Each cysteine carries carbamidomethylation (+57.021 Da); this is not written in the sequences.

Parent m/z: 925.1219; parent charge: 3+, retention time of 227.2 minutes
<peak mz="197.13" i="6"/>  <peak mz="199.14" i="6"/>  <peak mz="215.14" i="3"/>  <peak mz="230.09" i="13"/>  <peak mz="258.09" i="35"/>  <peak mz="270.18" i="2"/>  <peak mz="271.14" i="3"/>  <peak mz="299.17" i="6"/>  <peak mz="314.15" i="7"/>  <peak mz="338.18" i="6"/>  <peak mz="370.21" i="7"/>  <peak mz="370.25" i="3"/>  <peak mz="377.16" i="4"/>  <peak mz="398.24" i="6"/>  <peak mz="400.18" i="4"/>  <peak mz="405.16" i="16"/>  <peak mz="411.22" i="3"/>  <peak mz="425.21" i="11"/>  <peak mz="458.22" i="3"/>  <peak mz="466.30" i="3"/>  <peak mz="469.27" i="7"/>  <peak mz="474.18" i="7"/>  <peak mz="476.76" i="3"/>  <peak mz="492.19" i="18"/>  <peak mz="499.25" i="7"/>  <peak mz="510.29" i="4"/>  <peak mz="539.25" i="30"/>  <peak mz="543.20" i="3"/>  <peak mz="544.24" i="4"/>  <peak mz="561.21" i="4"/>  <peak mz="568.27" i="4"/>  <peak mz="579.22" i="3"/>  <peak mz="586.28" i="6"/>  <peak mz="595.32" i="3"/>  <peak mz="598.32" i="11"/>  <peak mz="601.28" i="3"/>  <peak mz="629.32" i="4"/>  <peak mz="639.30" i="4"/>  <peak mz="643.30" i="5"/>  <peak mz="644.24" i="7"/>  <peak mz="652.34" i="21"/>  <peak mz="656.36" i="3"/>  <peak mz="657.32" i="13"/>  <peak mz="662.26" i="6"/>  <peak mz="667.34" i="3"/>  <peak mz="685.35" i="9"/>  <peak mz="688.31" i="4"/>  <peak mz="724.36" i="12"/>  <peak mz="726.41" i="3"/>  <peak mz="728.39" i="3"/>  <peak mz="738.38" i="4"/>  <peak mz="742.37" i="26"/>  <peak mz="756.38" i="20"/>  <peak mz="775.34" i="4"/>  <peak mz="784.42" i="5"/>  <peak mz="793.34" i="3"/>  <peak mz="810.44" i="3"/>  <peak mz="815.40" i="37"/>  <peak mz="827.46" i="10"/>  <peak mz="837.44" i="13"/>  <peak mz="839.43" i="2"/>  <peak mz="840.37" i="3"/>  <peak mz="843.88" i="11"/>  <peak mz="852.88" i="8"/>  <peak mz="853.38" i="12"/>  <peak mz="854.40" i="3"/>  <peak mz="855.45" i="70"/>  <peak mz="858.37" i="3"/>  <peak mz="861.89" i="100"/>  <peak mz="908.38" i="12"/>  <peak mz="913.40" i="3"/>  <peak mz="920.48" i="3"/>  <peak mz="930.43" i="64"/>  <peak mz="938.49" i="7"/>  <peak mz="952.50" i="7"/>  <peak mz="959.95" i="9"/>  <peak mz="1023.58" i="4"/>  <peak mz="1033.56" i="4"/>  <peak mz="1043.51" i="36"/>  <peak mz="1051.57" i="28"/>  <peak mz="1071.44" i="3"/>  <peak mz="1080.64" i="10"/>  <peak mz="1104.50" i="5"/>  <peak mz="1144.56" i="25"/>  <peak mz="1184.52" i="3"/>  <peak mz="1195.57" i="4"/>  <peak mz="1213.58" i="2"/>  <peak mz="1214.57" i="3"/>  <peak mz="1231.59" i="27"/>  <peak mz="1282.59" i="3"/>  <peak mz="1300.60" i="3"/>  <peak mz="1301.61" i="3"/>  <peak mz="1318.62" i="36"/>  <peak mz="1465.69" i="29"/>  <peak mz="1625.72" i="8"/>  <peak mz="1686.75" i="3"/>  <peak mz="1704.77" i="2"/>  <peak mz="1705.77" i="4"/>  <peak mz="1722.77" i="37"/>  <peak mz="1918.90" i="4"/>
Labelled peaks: 197.13 = int(PV); 199.14 = b2; 215.14 = int(TL); 230.09 = int(PC-CO); 258.09 = int(PC); 270.18 = b3; 299.17 = int(VAGA); 338.18 = y2; 398.24 = b5; 405.16 = int(PCF); 425.21 = y3; 469.27 = b6; 492.19 = int(PCFS); 539.25 = y4; 579.22 = int(PCFSS); 598.32 = b7; 601.28 = int(PVPCF); 652.34 = y5; 667.34 = b8-H2O; 685.35 = b8; 688.31 = int(PVPCFS); 724.36 = b9-H2O; 742.37 = b9; 815.40 = y6; 827.46 = a10; 837.44 = b10-H2O; 852.88 = y14-H2O(2+); 853.38 = y14-H2O(2+) iso1; 855.45 = b10; 861.89 = y14(2+); 913.40 = y7-NH3; 930.43 = y7; 952.50 = b11; 959.95 = y16(2+); 1023.58 = a12; 1033.56 = b12-H2O; 1043.51 = y8; 1051.57 = b12; 1144.56 = y9; 1213.58 = y10-H2O; 1214.57 = y10-NH3; 1231.59 = y10; 1300.60 = y11-H2O; 1301.61 = y11-NH3; 1318.62 = y11; 1465.69 = y12; 1625.72 = y13; 1704.77 = y14-H2O; 1705.77 = y14-H2O iso1; 1722.77 = y14; 1918.90 = y16
Peptide candidates:
1) VVAGAAESGIPVPCFSSTLDYINSYR, probability 0.99
PTMs: only the fixed ones | Formula: C123H189N31O40S | Calculated monoisotopic mass: 2772.3429 Da | Mass error: +0.4 ppm | Share of listed intensity explained: 78% | Bond coverage: 22 of 25 | Observed mass: 2772.344 Da | Order not fixed by the main ion series: G4-A5, Y25-R26

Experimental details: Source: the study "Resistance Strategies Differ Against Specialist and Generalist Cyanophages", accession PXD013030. Recorded for this sample: organism: Synechococcus; treatment: cyanophage infection. The protein sample was treated with trypsin for digestion. The fragmentation method was HCD, and the measurements were made on Q Exactive.